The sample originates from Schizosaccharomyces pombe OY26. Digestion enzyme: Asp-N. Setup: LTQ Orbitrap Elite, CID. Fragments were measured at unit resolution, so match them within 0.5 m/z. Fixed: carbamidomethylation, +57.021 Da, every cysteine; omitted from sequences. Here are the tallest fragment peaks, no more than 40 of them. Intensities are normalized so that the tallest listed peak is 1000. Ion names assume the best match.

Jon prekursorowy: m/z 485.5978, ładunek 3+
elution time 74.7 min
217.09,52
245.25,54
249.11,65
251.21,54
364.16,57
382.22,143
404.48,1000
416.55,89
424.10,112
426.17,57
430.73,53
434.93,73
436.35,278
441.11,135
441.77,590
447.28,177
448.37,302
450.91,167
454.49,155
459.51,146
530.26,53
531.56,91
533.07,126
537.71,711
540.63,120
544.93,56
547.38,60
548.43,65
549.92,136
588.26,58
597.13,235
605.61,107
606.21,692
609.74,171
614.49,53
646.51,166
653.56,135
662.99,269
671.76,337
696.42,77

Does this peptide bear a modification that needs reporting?
No.

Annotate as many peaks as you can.
547.38: y4, 646.51: y5 +V, 424.10: y7++ +SL, 537.71: y9++ +IN, 606.21: y10++ +H, 404.48: y10+++, 382.22: b3 +DEH, 696.42: b6 +INS, 533.07: b9++ +LVR, 364.16: b3-H2O, 653.56: b11-H2O++, 217.09: a2, 597.13: b10++ or y10-H2O++

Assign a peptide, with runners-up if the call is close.
DEHINSLVRKML
Probability correct: 0.99

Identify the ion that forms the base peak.
It is y10+++ at m/z 404.48: the last 10 residues (HINSLVRKML), charge 3+.

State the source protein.
Large ribosomal subunit protein uL30C (rpl701, O60143), residues 240 to 251.

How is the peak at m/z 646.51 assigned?
The ion at m/z 646.51 is y5, corresponding to the last 5 residues (VRKML), charge 1+.